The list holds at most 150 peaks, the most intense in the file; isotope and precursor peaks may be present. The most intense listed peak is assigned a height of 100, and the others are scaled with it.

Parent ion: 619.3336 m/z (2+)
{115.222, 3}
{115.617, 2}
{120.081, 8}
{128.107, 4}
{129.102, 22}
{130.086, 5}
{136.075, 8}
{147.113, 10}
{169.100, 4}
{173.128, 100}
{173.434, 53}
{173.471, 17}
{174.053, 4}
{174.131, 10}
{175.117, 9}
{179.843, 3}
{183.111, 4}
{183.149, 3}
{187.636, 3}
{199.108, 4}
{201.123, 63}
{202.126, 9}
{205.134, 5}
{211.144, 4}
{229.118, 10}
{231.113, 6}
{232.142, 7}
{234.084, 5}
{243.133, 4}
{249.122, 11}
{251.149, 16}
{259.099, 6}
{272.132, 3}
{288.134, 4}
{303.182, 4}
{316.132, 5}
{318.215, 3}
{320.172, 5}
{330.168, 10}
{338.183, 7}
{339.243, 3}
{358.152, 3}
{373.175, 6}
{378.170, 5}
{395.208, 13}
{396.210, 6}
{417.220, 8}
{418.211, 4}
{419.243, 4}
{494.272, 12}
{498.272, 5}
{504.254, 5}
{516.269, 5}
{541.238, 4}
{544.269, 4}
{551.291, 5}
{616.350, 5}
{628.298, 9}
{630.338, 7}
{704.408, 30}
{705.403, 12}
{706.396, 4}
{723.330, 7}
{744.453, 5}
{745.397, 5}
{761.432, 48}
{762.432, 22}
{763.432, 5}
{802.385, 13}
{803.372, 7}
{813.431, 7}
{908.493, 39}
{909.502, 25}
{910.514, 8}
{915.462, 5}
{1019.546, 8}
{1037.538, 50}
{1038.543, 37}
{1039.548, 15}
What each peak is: y1 = 175.117; y2 = 232.142; y3 = 395.208; y4 = 494.272; y6 = 704.408; y7 = 761.432; y8 = 908.493; y9 = 1037.538; b2 = 201.123; b3 = 330.168; y3-NH3 = 378.170; y9-H2O = 1019.546; b2-H2O = 183.111; a2 = 173.128; int PL-CO = 183.149; int PL = 211.144; int VE = 229.118; imm(F) = 120.081; imm(Y) = 136.075; b2 13C = 202.126; y3 13C = 396.210; y7 13C = 762.432; y7 13C2 = 763.432; y8 13C = 909.502; y9 13C = 1038.543; y9 13C2 = 1039.548
Best hit: TVEFGPLVYGR
Estimated confidence: 99%
PTMs: none
Formula: C58H88N14O16
Calculated monoisotopic mass: 1236.6503 Da
Bond coverage: 8 of 10
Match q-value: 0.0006
Protein: Outer membrane autotransporter barrel domain protein (HMPREF0397_2102, D5RFW7)
Taxon: Fusobacterium nucleatum
Measured neutral mass: 1236.653 Da

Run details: Origin (species): Fusobacterium nucleatum subsp. nucleatum ATCC 23726. Digestion was done with trypsin. The measurements used Orbitrap Fusion as the mass spectrometer and HCD for fragmentation.